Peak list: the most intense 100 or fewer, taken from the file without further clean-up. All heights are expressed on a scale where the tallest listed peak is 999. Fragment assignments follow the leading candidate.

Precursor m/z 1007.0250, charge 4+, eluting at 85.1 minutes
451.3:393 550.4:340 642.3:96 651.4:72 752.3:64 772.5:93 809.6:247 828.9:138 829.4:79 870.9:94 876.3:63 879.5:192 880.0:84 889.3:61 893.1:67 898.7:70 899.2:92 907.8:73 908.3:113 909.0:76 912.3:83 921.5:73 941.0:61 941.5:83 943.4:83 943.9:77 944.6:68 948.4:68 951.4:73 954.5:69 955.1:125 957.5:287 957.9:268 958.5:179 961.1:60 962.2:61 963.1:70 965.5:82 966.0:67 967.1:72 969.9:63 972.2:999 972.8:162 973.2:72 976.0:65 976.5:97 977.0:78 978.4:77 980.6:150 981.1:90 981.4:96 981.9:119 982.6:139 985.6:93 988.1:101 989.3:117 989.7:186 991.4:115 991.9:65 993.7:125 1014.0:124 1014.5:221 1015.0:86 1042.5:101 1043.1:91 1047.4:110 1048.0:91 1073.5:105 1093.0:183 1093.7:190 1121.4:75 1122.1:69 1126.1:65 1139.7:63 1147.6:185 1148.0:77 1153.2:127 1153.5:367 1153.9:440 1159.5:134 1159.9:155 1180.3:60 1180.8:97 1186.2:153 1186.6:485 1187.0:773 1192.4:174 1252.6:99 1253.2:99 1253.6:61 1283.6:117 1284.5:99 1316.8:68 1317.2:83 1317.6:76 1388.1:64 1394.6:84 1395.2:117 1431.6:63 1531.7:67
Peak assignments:
451.3	y(1)
550.4	y(2)
642.3	b(8)(2+)
651.4	y(3)
752.3	y(4)
772.5	b(10)(2+)
809.6	y(5)
828.9	b(11)(2+)
879.5	b(12)(2+)
908.3	y(6) or b(13)(2+)
957.5	b(14)(2+)
965.5	y(7)
1014.0	b(15)(2+)
1042.5	b(16)(2+)
1093.0	b(17)(2+)
1252.6	b(20)(2+)
1283.6	b(8)
1284.5	b(8) isotope
1316.8	b(21)(2+)
1395.2	b(23)(2+)
Top hit: (tmtpro)-HFEAYSEDPYLTGVIGTGYVQGVQSGGVGTTVK(tmtpro) - 0.99
Precursor mass error: -0.2 ppm; Share of listed intensity explained: 23%; Bond coverage: 17 of 32; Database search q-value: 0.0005; Protein: Beta-glucosidase (KY5_2472c, A0A291Q6S7); Protein positions: 128-160; Species: Streptomyces formicae; Residues whose order the peaks leave open: H1-D8, P9-Y10, G13-V14, G18-V20, G22-V23, Q24-G26, G27-V28

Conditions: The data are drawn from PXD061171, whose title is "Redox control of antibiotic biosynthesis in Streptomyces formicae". The sample comes from Streptomyces formicae. The sample: material: whole-cell biomass; medium: SFM agar; time: 5 days growth. The sample was digested using trypsin. Fragmentation by CID; spectra measured on Orbitrap Eclipse. Fragment tolerance: 0.5 m/z.